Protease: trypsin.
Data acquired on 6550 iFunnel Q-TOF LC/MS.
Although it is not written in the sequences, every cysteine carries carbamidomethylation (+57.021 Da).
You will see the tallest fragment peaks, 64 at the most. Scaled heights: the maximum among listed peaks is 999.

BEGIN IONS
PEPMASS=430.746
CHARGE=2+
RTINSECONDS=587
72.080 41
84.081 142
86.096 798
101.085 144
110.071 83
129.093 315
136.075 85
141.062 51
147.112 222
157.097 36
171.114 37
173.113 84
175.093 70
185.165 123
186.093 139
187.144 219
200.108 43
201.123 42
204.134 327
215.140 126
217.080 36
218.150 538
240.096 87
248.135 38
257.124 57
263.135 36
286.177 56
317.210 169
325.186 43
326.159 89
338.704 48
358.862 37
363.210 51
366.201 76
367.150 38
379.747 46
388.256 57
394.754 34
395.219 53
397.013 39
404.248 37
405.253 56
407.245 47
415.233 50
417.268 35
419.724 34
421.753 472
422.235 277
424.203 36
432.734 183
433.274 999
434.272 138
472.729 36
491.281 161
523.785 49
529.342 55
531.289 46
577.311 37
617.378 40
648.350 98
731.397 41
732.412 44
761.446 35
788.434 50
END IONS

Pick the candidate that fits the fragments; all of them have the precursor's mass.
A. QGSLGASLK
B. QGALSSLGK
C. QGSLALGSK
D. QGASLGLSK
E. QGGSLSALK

B fits best.

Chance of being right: 0.98
Peak labels: 84.081 K-NH3 immonium, 86.096 L/I immonium, 147.112 y1, 204.134 y2, 240.096 b3-NH3, 257.124 b3, 404.248 y4, 422.235 prec-NH3++, 491.281 y5, 732.412 y8